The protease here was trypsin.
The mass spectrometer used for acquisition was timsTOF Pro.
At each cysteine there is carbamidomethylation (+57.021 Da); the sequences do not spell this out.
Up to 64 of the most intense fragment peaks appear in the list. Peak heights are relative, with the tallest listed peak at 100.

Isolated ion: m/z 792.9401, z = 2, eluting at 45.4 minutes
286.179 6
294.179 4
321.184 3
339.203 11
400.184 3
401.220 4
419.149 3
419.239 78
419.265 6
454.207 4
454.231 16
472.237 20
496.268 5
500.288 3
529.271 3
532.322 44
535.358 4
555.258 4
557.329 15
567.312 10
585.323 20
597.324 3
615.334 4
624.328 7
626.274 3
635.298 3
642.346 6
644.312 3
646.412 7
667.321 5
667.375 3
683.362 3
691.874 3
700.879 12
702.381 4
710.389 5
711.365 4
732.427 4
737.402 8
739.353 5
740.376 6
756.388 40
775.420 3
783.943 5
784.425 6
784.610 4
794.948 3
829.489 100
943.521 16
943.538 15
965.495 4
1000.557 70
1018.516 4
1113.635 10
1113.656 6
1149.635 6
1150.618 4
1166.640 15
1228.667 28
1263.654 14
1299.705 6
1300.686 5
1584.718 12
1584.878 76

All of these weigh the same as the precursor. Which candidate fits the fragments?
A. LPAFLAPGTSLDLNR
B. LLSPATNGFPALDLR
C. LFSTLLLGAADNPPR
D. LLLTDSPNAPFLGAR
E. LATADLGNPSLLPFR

Selected: E, LATADLGNPSLLPFR. Tally of matched b and y ions: 0 for A, 0 for B, 1 for C, 0 for D and 16 for E.

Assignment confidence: very strong
Fragment ions: b3+ 286.179, b4-H2O+ 339.203, DLGN internal 400.184, y3+ 419.239, b5-H2O+ 454.231, b5+ 472.237, y4+ 532.322, y10++ 557.329, b6-H2O+ 567.312, b6+ 585.323, b7+ 642.346, y13-H2O++ 691.874, y13++ 700.879, b8+ 756.388, prec-NH3++ 784.425, y7+ 829.489, y8+ 943.538, y9+ 1000.557, y10+ 1113.635, b12+ 1166.640, y11+ 1228.667, y12+ 1299.705, prec+ 1584.878